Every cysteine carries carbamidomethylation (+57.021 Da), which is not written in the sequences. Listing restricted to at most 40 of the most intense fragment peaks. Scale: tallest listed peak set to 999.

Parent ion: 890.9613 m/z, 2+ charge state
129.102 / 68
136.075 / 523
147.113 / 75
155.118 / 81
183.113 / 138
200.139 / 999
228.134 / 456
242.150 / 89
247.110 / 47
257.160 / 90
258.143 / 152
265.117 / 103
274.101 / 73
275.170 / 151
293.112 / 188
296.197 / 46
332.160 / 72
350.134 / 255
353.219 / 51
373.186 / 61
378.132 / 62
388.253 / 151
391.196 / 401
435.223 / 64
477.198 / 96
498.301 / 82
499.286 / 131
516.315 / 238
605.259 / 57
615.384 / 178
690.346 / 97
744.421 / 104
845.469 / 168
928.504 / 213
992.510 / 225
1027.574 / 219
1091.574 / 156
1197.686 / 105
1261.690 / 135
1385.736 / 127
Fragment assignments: 129.10 [y1-H2O], 136.08 [imm(Y)], 147.11 [y1], 200.14 [a2], 228.13 [b2], 242.15 [internal QI], 247.11 [internal VM(ox)], 257.16 [y2-H2O], 258.14 [y2-NH3], 265.12 [internal YE-CO], 275.17 [y2], 293.11 [internal YE], 350.13 [internal YEG], 373.19 [b3-H2O], 378.13 [internal M(ox)TE], 388.25 [y3], 391.20 [b3], 477.20 [internal VM(ox)TE], 498.30 [y4-H2O], 499.29 [y4-NH3], 516.32 [y4], 615.38 [y5], 690.35 [b6], 744.42 [y6], 845.47 [y7], 928.50 [y8-CH4SO], 992.51 [y8], 1027.57 [y9-CH4SO], 1091.57 [y9], 1197.69 [y11-CH4SO], 1261.69 [y11]
Proposed sequence: NLYEGLVM(ox)TEVQIQK (very strong, 99%)
Modified residues: oxidation on M8
Intensity explained: 89%
Bond coverage: 12 of 14
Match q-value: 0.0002
Neutral mass: 1779.908 Da
Residues whose order the peaks leave open: N1-L2, G5-L6

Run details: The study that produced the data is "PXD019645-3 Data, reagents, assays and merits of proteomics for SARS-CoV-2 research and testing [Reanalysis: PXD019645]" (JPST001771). Conditions of this sample: material: cells. Digestion protease: trypsin. Acquisition was done on Orbitrap Fusion Lumos.